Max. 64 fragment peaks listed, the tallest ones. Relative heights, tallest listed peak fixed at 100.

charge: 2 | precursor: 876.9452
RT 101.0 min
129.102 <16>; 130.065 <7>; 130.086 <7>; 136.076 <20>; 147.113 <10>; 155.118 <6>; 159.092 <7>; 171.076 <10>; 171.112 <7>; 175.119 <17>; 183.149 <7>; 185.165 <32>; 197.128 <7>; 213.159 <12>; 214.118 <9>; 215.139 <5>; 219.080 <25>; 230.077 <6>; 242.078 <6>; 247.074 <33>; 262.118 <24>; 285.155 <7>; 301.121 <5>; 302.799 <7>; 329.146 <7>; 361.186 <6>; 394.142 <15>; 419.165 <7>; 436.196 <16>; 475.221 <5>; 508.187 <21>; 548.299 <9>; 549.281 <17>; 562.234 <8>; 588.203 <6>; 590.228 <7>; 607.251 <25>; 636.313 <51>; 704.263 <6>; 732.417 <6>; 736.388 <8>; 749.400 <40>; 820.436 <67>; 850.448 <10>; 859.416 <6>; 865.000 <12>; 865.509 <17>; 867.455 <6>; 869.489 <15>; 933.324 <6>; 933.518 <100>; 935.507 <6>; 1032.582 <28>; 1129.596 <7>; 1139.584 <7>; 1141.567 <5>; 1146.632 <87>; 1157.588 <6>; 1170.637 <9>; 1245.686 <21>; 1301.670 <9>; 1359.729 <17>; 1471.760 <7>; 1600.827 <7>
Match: DMFNVNVLALSIC[Carbamidomethyl]TR, almost certain, 99%
Formula: C75H125N21O23S2
Theoretical neutral mass: 1751.8699 Da
Error: +3.4 ppm
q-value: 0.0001
From protein: Dehydrogenase/reductase SDR family member 11 (Dhrs11, Q3U0B3)
Protein positions: 116-130
Taxon: Mus musculus
Observed mass: 1751.876 Da
Fragment assignments: 175.119 -> y1, 185.165 -> internal VL-CO, 213.159 -> internal VL, 214.118 -> internal NV, 219.080 -> a2, 247.074 -> b2, 262.118 -> internal FN, 361.186 -> internal FNV, 394.142 -> b3, 419.165 -> y3-NH3, 436.196 -> y3, 508.187 -> b4, 549.281 -> y4, 590.228 -> b5-NH3, 607.251 -> b5, 636.313 -> y5, 704.263 -> b6-NH3, 749.400 -> y6, 820.436 -> y7, 933.518 -> y8, 1032.582 -> y9, 1129.596 -> y10-NH3, 1146.632 -> y10, 1245.686 -> y11, 1359.729 -> y12

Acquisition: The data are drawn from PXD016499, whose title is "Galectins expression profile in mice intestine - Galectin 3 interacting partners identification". The analysed material came from Mus musculus. Conditions of this sample: strain: C57BL/6; material: jejunum enterocytes. Peptides were produced with trypsin as the protease. The experiment used HCD for fragmentation.